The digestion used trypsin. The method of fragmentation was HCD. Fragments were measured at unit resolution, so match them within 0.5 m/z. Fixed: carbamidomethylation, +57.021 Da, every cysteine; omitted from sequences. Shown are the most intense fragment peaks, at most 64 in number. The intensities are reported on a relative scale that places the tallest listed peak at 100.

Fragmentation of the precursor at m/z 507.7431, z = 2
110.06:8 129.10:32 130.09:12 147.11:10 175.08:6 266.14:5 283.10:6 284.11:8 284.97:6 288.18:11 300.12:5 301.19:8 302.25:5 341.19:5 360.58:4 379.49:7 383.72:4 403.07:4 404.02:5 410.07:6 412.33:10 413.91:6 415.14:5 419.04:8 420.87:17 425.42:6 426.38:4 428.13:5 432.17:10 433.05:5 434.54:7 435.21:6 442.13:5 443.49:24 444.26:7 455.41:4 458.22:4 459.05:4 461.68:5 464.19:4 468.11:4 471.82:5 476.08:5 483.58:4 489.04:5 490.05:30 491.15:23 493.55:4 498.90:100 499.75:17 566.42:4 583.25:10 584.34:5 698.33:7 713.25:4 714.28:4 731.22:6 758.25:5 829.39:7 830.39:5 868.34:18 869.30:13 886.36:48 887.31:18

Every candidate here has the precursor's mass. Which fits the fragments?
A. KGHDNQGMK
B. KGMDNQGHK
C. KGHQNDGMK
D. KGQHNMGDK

Candidate B: KGMDNQGHK. Matched b and y ions: 7 for A, 13 for B, 8 for C and 8 for D.

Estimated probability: 0.99
Fragment matches: 147.11 -> y1; 284.11 -> y2; 341.19 -> y3; 583.25 -> y5; 698.33 -> y6; 829.39 -> y7; 886.36 -> y8; 432.17 -> b4; 731.22 -> b7; 868.34 -> b8; 129.10 -> y1-H2O; 266.14 -> y2-H2O; 300.12 -> b3-NH3; 713.25 -> b7-H2O; 714.28 -> b7-NH3; 498.90 -> prec-H2O^2+; 110.06 -> immonium H; 584.34 -> y5 isotope; 830.39 -> y7 isotope; 887.31 -> y8 isotope